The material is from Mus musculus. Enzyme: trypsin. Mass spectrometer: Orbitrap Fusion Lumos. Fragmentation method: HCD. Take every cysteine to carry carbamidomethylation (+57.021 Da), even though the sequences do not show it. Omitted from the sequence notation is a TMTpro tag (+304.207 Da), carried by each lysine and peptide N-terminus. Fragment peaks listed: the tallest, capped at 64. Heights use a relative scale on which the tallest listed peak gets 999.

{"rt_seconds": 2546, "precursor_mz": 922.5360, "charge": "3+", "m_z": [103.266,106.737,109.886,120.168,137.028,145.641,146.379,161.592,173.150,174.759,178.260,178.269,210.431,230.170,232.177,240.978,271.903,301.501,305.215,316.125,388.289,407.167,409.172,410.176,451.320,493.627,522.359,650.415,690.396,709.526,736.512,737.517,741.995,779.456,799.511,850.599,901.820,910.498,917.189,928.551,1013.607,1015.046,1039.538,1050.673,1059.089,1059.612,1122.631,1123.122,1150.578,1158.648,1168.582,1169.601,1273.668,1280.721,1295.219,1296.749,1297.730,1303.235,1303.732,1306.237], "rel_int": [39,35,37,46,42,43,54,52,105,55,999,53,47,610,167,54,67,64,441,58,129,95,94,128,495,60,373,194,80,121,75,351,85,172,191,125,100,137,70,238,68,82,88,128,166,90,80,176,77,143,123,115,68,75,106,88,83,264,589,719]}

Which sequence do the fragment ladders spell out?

The neutral mass of the precursor (m/z 922.5360, 3+) is 2764.586 Da.

y ladder, starting at 19.018 for water plus a proton, read from the C-terminus:
y1 451.320: +432.302 = K(+304.21)
y2 522.359: +71.039 = A
y3 650.415: +128.056 = Q
y4 779.456: +129.041 = E
y5 910.498: +131.042 = M
y6 1039.538: +129.040 = E
y7 1168.582: +129.044 = E
Step from the final y ion to the whole peptide (MH+): 1597.01 = a gap (residues unknown)

b ladder, read from the N-terminal end, beginning with a proton (1.007):
b1 737.517: +736.510 = K(+304.21) with the terminal +304.21
b2 850.599: +113.082 = L/I
b4 1050.673: +200.074 = possibly A + E

Given the precursor mass, the b ion at 1050.673 and the y ion at 1168.582 break bonds that are 547.35 apart: possibly D + K(+304.21)

These steps get as far as KL<gap 200.074><gap 547.35>EEMEQAK, leaving the gaps open. L = Leu or Ile.

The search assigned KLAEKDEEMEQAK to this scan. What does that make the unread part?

Gap 200.074 -> AE (200.080)
Gap 547.35 -> K[TMTpro]D (547.329)
Peptide mass: 2764.579 Da (calculated).

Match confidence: confident
Peak assignments: 305.22 cleaved tag, 451.32 y1, 522.36 y2, 650.42 y3, 709.53 a1, 737.52 b1, 742.00 b5(2+), 779.46 y4, 799.51 b6(2+), 850.60 b2, 910.50 y5, 928.55 b8(2+), 1015.05 y12(2+), 1039.54 y6, 1050.67 b4, 1122.63 b11(2+), 1150.58 y7-18, 1168.58 y7